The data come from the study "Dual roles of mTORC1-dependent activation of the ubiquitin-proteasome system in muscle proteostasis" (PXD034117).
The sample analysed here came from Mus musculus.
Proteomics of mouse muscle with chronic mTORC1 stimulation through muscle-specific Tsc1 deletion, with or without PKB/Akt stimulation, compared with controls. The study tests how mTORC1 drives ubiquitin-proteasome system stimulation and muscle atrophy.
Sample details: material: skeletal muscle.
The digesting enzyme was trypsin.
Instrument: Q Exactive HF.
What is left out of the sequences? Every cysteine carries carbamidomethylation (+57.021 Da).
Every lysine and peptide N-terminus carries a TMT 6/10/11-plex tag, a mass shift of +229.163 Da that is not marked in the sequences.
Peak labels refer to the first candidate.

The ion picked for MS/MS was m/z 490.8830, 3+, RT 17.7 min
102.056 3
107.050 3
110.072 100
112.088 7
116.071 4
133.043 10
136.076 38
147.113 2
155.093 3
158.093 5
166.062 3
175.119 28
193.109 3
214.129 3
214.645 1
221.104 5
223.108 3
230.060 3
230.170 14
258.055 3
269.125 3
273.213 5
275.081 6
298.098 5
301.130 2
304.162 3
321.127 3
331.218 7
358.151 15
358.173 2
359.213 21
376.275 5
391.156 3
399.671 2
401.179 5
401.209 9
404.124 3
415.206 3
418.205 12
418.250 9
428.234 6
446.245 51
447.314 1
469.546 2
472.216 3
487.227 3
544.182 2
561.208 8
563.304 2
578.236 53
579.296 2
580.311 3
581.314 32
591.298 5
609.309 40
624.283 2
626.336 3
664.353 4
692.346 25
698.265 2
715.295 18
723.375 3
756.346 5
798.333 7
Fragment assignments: 102.056 [imm E]; 110.072 [imm H]; 112.088 [imm R-NH3]; 133.043 [imm C(cam)]; 136.076 [imm Y]; 158.093 [y1-NH3]; 175.119 [y1]; 230.170 [intact tag]; 275.081 [internal-CN]; 298.098 [internal-HC]; 304.162 [y2]; 331.218 [a1]; 358.151 [y5^2+]; 359.213 [b1]; 401.179 [y3-NH3]; 404.124 [internal-CNE]; 418.205 [y3]; 418.250 [a2]; 428.234 [b2-H2O]; 446.245 [b2]; 469.546 [p-CH4SO^3+]; 561.208 [y4-NH3]; 578.236 [y4]; 581.314 [a3]; 591.298 [b3-H2O]; 609.309 [b3]; 692.346 [b4-CH4SO]; 698.265 [y5-NH3]; 715.295 [y5]; 756.346 [b4]; 798.333 [y6-CH4SO]
Proposed peptide: ESYM[+15.9949]HCNER, 99%
Modifications: oxidation on M4
Formula: C56[13C]4H92N17[15N]O21S2
Theoretical neutral mass: 1469.6230 Da
Mass error: +2.8 ppm
Organism: Mus musculus
Observed mass: 1469.627 Da
Stretches of unproven order: none